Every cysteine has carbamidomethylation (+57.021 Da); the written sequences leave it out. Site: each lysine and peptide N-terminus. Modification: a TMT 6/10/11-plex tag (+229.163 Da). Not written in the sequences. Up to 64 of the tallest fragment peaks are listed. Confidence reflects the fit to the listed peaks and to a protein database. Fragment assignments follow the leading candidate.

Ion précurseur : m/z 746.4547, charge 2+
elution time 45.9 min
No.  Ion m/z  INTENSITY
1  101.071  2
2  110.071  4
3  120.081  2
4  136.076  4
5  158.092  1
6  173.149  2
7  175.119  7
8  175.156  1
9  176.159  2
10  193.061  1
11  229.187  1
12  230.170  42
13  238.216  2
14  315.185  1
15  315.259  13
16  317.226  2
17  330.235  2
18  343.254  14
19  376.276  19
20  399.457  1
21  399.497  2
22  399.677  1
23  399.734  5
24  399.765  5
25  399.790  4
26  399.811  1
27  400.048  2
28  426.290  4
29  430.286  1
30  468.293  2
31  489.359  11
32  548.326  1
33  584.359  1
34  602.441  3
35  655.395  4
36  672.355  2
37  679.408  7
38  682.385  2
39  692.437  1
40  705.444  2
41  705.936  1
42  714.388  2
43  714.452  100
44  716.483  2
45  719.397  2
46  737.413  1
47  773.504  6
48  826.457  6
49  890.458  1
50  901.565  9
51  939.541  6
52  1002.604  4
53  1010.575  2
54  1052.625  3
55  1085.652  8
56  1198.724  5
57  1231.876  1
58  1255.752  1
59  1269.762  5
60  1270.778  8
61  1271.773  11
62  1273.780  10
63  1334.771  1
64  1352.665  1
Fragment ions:
* 376.276 = y1 +K
* 489.359 = y2 +L
* 602.441 = y3 +I
* 716.483 = y4 +N
* 773.504 = y5 +G
* 901.565 = y7 +GA
* 1002.604 = y8 +T
* 343.254 = b1 +L
* 719.397 = b5
* 890.458 = b7 +GN
* 1085.652 = y9-CH4SO
* 426.290 = b2-CH4SO
* 584.359 = b4-CH4SO
* 655.395 = b5-CH4SO
* 826.457 = b7-CH4SO
* 939.541 = b8-CH4SO
* 1052.625 = b9-CH4SO
* 315.259 = a1
* 714.452 = precursor-CH4SO^2
* 230.170 = cleaved tag
Rank 1: LM[Oxidation]TGAGNILK [almost certain]
PTMs: oxidation on M2
Elemental formula: C60[13C]8H120N14[15N]2O18S
Calculated monoisotopic mass: 1490.8896 Da
Matched intensity: 67%
Backbone bonds with an ion: 8 of 9
Species: Rattus norvegicus

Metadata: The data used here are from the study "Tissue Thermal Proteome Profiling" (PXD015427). Sample species: Rattus norvegicus. The protein sample was treated with trypsin for digestion. MS2 spectra: HCD, acquired on Q Exactive.